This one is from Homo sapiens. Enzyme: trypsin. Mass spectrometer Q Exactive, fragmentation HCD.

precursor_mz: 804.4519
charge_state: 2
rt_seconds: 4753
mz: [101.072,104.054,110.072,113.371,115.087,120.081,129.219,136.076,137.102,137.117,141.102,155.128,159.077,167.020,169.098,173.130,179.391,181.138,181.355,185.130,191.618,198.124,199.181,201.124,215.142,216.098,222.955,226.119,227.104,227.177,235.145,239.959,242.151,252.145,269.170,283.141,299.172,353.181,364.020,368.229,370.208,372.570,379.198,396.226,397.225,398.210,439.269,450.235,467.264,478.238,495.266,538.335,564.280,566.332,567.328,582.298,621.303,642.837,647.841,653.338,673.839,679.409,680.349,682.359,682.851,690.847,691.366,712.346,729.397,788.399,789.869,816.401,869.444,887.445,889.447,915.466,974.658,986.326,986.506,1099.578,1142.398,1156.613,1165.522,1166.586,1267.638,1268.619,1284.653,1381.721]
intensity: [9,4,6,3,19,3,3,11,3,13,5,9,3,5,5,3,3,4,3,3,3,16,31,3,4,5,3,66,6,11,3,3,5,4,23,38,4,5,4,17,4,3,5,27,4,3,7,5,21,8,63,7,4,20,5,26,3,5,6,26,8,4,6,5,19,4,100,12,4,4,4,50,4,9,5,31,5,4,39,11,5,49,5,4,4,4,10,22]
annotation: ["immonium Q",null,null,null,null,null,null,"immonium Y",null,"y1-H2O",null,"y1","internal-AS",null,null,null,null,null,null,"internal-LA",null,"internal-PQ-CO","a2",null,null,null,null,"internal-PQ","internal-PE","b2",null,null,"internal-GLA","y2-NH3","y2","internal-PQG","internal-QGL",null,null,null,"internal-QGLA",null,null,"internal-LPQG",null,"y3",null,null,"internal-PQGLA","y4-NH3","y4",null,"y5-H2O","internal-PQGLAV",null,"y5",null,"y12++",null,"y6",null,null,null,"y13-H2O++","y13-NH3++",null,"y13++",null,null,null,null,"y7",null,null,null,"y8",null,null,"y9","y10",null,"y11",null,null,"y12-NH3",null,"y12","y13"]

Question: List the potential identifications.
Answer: LLPQGLAVYASPENK[+8.0142] (very high, 99%)

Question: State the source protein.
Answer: Large ribosomal subunit protein bL9m (MRPL9, Q9BYD2), residues 123 to 137.